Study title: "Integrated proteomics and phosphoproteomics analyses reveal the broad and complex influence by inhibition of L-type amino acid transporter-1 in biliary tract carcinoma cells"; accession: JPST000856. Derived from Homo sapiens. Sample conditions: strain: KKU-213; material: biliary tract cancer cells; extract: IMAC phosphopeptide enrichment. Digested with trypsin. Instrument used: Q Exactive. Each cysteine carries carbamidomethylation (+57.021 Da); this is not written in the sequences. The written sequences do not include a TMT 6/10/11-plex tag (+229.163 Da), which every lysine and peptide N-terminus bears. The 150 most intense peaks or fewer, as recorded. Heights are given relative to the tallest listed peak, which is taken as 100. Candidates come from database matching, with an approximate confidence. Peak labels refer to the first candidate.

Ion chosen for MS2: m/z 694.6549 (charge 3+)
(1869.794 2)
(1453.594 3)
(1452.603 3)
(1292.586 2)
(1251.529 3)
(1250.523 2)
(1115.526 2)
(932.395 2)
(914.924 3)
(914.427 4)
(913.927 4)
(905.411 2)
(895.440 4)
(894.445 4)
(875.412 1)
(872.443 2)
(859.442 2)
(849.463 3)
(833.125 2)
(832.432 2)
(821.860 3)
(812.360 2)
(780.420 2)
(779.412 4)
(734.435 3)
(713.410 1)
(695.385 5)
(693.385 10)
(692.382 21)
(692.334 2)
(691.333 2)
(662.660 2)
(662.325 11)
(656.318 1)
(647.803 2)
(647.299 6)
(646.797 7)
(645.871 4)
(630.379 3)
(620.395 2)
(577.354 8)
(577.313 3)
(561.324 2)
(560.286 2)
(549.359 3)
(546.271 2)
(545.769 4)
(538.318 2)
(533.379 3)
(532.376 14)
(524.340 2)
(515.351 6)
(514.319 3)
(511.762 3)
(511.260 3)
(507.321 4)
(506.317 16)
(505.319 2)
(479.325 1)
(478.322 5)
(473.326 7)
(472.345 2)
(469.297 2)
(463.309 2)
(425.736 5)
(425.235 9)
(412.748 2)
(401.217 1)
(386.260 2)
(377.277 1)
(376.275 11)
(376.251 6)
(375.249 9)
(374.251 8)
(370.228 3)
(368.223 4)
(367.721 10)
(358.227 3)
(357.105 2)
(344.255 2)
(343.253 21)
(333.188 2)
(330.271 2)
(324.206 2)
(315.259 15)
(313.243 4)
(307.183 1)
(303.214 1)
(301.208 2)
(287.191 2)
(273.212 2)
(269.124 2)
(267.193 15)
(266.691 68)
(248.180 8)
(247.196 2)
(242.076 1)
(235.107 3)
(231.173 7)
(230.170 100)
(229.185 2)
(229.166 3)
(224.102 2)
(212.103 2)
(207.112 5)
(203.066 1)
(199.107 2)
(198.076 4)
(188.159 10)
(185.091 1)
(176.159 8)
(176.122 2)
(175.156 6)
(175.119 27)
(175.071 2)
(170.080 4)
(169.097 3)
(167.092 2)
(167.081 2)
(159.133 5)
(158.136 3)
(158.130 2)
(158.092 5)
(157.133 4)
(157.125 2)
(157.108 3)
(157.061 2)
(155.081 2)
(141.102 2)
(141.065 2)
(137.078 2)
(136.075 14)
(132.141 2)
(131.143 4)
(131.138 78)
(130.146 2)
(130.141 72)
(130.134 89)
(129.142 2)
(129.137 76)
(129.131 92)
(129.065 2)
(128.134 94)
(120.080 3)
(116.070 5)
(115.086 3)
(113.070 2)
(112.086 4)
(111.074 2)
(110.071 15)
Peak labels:
175.119: y1
532.376: y2
266.691: y2 2+
324.206: y3 2+
734.435: y4
367.721: y4 2+
849.463: y5
425.235: y5 2+
511.260: y7 2+
343.253: b1
506.317: b2
577.354: b3
692.382: b4
779.412: b5
894.445: b6
157.108: y1-H2O
158.092: y1-NH3
515.351: y2-NH3
630.379: y3-NH3
832.432: y5-NH3
545.769: y8-H3PO4 2+
1292.586: y10-H3PO4
646.797: y10-H3PO4 2+
1452.603: b12-H3PO4
315.259: a1
478.322: a2
549.359: a3
175.071: internal-DS-CO
203.066: internal-DS
207.112: internal-YA-CO
235.107: internal-YA
112.086: R-NH3 immonium
136.075: Y immonium
230.170: tag ion
128.134: tag reporter
129.131: tag reporter
129.137: tag reporter
129.142: tag reporter
130.134: tag reporter
130.141: tag reporter
130.146: tag reporter
131.138: tag reporter
131.143: tag reporter
132.141: tag reporter 13C
137.078: Y immonium 13C
176.122: y1 13C
231.173: tag ion 13C
267.193: y2 2+ 13C
344.255: b1 13C
368.223: y4 2+ 13C
425.736: y5 2+ 13C
479.325: a2 13C
507.321: b2 13C
511.762: y7 2+ 13C
533.379: y2 13C
546.271: y8-H3PO4 2+ 13C
647.299: y10-H3PO4 2+ 13C
647.803: y10-H3PO4 2+ 13C2
693.385: b4 13C
780.420: b5 13C
Proposed peptides:
1. LYADSDS(ph)GDDSDKR, high
Molecular formula: C77[13C]8H135N20[15N]2O36P; Intensity explained: 78%; Bonds covered: 12 of 13; Precursor neutral mass: 2080.943 Da; Order not shown by the fragments: G8-D9